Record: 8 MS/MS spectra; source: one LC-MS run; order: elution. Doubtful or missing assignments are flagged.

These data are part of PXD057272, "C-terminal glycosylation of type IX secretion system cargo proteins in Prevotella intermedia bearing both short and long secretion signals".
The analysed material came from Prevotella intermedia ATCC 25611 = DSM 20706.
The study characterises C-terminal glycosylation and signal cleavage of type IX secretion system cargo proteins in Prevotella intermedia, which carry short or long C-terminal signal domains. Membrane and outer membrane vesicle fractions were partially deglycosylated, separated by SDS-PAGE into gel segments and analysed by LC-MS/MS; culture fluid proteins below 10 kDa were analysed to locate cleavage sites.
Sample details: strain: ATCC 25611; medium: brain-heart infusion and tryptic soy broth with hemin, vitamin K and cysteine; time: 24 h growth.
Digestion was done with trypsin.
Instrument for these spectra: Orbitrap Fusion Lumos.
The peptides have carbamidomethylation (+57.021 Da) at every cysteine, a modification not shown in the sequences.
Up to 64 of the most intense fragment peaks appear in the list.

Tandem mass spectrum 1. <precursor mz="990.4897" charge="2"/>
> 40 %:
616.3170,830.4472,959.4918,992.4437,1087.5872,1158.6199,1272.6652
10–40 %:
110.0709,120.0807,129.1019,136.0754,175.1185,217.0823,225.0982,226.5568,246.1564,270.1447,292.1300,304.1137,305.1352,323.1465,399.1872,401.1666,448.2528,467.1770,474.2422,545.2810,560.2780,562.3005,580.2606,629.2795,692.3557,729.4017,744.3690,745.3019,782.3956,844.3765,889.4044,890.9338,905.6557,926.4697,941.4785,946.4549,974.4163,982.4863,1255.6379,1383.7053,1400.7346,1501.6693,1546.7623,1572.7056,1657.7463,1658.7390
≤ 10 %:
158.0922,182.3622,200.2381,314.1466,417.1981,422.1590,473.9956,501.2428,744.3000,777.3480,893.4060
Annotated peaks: {"immonium Y": 136.08, "y1-NH3": 158.09, "y1": 175.12, "int. SE": 217.08, "y2": 246.16, "b3-H2O": 270.14, "int. YQ": 292.13, "int. SSE": 304.11, "int. QNA": 314.15, "b4-H2O": 399.19, "b4": 417.20, "int. SSEY": 467.18, "y4": 474.24, "y5": 545.28, "b5": 580.26, "y6": 616.32, "y13-NH3++": 692.36, "y7": 729.40, "y14++": 782.40, "y8": 830.45, "b8": 893.41, "y9-H2O": 941.48, "y9": 959.49, "y10": 1087.59, "y11": 1158.62, "y12-NH3": 1255.64, "y12": 1272.67, "y13-NH3": 1383.71, "y13": 1400.73, "y14-NH3": 1546.76}
Matches:
1. LSSEYQNAKETIAANNAR (0.99)
Mods: none; Error: -3.0 ppm; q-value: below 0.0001

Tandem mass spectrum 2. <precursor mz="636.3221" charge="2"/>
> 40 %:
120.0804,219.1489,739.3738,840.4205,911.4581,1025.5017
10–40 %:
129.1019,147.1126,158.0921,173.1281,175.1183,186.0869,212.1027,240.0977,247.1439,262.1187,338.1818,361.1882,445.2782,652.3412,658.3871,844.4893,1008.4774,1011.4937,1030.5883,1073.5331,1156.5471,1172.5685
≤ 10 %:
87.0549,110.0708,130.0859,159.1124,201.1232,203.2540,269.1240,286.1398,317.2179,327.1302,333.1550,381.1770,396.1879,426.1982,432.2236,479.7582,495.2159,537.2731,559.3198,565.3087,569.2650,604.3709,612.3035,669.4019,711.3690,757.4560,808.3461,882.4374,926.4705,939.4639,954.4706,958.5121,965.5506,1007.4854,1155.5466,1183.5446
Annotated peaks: {"immonium N": 87.05, "immonium F": 120.08, "y1-NH3": 158.09, "y1": 175.12, "int. NA": 186.09, "a2": 219.15, "b2": 247.14, "int. FN": 262.12, "int. FNA": 333.16, "y2": 338.18, "b3": 361.19, "b4": 432.22, "y4": 565.31, "y5": 652.34, "y6": 739.37, "y7": 840.42, "y8": 911.46, "y9-H2O": 1007.49, "y9-NH3": 1008.48, "y9": 1025.50, "y10-NH3": 1155.55, "y10": 1172.57}
Matches:
1. VFNATSSNIYR (0.99)
Mods: none; Error: -0.7 ppm; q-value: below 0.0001

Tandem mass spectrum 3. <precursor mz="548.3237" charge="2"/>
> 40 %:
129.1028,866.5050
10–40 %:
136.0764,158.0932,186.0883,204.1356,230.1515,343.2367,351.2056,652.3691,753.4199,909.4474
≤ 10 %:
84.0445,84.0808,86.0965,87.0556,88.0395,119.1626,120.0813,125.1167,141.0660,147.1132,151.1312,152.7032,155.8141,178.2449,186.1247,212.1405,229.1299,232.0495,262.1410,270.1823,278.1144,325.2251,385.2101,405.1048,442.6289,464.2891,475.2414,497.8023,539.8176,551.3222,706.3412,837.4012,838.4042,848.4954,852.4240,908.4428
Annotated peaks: {"immonium K-NH3": 84.08, "immonium L/I": 86.10, "immonium F": 120.08, "y1-H2O": 129.10, "y1": 147.11, "y2-H2O": 186.12, "y2": 204.14, "b2-H2O": 212.14, "b2": 230.15, "b3-H2O": 325.23, "b3": 343.24, "y3": 351.21, "y4": 464.29, "y9++": 497.80, "prec-NH3++": 539.82, "y5": 551.32, "y6": 652.37, "y7": 753.42, "y8-H2O": 848.50, "y8": 866.51}
Matches:
1. TKLTTSLFGK (0.99)
Mods: none; Error: -0.7 ppm; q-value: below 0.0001

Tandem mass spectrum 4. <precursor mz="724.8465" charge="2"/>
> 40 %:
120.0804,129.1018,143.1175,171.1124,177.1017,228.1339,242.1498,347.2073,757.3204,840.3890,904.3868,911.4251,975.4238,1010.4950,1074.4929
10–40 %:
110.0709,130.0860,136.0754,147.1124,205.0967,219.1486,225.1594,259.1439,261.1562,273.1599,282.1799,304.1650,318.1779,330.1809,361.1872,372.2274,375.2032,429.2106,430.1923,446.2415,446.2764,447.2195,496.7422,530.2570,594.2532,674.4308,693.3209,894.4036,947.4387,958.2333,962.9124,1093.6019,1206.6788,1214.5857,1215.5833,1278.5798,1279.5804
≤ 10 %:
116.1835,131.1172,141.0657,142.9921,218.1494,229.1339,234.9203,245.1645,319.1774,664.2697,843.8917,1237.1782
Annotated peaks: {"immonium F": 120.08, "y1-H2O": 129.10, "y1-NH3": 130.09, "immonium Y": 136.08, "a2": 143.12, "y1": 147.11, "b2": 171.11, "int. GF-CO": 177.10, "int. GF": 205.10, "b3": 228.13, "y2": 261.16, "int. GFV": 304.17, "y3": 318.18, "a4": 347.21, "b4": 375.20, "y4-H2O": 429.21, "y4-NH3": 430.19, "y4": 447.22, "y5-CH4SO": 530.26, "y5": 594.25, "y6-CH4SO": 693.32, "y6": 757.32, "y7-CH4SO": 840.39, "y7": 904.39, "y8-CH4SO": 911.43, "y8": 975.42, "y9-CH4SO": 1010.50, "y9": 1074.49, "y11-CH4SO": 1214.59, "y11": 1278.58, "y11 isotope": 1279.58}
Matches:
1. GIGFVAFYM(+15.99)EGNK (0.99)
Mods: oxidation on M9; Error: -1.5 ppm; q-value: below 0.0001

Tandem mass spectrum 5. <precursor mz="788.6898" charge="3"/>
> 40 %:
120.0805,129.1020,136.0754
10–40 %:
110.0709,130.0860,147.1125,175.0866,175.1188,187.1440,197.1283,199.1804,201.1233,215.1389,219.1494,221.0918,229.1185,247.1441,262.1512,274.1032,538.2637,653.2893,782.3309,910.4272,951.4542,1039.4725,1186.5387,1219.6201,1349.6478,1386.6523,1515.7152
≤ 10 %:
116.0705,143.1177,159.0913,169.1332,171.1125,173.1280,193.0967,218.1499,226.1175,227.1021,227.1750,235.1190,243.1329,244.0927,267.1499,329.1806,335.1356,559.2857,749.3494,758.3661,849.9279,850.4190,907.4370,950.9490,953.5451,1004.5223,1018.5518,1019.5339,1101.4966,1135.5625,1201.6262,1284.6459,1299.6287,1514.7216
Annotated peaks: {"immonium F": 120.08, "immonium Y": 136.08, "int. SI-CO": 173.13, "y1": 175.12, "a2": 193.10, "int. SI": 201.12, "b2": 221.09, "int. NE": 244.09, "y2": 262.15, "int. SDA": 274.10, "int. LQS": 329.18, "b3": 335.14, "y4": 538.26, "y5": 653.29, "y12-NH3++": 749.35, "y6": 782.33, "y14++": 849.93, "y15++": 907.44, "y7": 910.43, "y16++": 950.95, "y8": 1039.47, "y9": 1186.54, "y10": 1299.63, "y11": 1386.65, "y12": 1514.72, "y12 isotope": 1515.72}
Matches:
1. YGNESDALQSIFEKEDFESR (0.65)
2. YGNESDALQSLFEKEDFESR (0.35)

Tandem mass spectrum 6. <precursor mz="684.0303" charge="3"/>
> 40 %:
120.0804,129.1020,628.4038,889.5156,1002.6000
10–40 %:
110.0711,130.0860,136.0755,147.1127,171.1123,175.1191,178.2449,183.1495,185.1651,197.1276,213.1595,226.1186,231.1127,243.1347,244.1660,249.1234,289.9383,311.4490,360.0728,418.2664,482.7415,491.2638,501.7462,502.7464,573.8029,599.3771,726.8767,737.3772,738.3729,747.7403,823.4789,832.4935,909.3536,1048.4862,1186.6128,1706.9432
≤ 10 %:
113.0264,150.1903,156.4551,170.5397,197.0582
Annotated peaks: {"immonium F": 120.08, "y1-H2O": 129.10, "y1-NH3": 130.09, "y1": 147.11, "y4": 418.27, "y6": 628.40, "y8": 832.49, "y9": 889.52, "y10": 1002.60, "b10": 1048.49}
Matches:
1. GFKDCLGNGVLGGFPITGLK (0.90)
Mods: only the fixed ones; Error: -1.3 ppm; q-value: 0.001; Species: Prevotella intermedia

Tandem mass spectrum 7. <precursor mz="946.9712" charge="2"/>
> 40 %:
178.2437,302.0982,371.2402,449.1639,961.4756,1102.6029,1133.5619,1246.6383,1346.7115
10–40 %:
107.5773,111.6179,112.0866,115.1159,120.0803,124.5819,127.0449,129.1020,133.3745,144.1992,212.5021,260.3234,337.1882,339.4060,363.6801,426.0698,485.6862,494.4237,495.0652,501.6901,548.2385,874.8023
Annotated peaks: {"immonium R-NH3": 112.09, "immonium F": 120.08, "b3": 302.10, "y3": 371.24, "b4": 449.16, "b5": 548.24, "y8": 961.48, "y10": 1133.56, "y11": 1246.64}
Matches:
1. DADFVVIATPTNYDPVR (0.90)
Mods: none; Error: -2.0 ppm; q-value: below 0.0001

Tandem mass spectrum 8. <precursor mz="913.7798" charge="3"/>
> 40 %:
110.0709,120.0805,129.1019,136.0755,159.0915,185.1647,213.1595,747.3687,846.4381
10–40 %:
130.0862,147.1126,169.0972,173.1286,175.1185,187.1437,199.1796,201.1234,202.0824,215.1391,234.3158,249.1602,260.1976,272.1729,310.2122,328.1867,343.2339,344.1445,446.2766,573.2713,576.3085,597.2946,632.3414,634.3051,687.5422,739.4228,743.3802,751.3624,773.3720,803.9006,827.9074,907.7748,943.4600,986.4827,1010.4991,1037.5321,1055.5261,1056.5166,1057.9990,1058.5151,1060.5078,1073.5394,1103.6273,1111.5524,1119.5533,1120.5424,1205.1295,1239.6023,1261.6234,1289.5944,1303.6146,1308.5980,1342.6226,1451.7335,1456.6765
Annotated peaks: {"immonium H": 110.07, "immonium F": 120.08, "y1-H2O": 129.10, "y1-NH3": 130.09, "immonium Y": 136.08, "y1": 147.11, "immonium W": 159.09, "a2": 185.16, "b2": 213.16, "y2": 260.20, "b3": 328.19, "int. DLD": 344.14, "y3": 446.28, "y5": 632.34, "y6": 747.37, "b13++": 751.36, "y7": 846.44, "prec-H2O+++": 907.77}
Matches:
1. LVDLDFNFHTDAIQTYVDGEWLK (0.90)
Mods: none; Error: -1.9 ppm; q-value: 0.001